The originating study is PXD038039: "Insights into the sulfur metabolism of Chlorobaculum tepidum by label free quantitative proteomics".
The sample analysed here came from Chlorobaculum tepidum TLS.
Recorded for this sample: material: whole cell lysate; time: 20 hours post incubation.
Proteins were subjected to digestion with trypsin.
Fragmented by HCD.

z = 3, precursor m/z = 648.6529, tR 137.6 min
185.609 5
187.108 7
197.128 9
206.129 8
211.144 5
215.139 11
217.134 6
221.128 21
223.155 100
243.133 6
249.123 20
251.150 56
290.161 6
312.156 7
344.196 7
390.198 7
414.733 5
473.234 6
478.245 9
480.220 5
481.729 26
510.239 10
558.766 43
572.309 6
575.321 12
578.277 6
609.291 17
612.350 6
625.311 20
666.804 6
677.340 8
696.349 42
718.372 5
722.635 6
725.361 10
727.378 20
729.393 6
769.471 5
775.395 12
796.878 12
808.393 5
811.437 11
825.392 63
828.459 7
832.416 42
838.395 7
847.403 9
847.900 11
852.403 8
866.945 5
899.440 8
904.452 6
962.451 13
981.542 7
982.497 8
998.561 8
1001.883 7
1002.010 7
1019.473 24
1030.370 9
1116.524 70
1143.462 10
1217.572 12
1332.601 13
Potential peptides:
* HITFLDTPGHEAFTAMR 99%
PTMs: none | Molecular formula: C87H130N24O25S | Precursor error: +0.5 ppm | Backbone bonds with an ion: 11 of 16 | From protein: Translation initiation factor IF-2 (infB, Q8KFT1) | Species: Chlorobaculum tepidum | Measured neutral mass: 1942.937 Da
Annotation:
223.155: a_2+
1116.524: y_10+
825.392: y_7+
251.150: b_2+
558.766: y_10++
696.349: y_6+
481.729: y_8++
1019.473: y_9+
221.128: internal TF-CO
727.378: b_6+
625.311: y_5+
249.123: internal TF
609.291: y_11++
1332.601: y_12+
962.451: y_8+
796.878: y_14++
1217.572: y_11+
847.900: y_15++ iso1
215.139: internal IT
510.239: y_9++
847.403: y_15++
478.245: y_4+
197.128: internal IT-H2O
982.497: b_9+
838.395: y_15-H2O++
666.804: y_12++
612.350: b_5+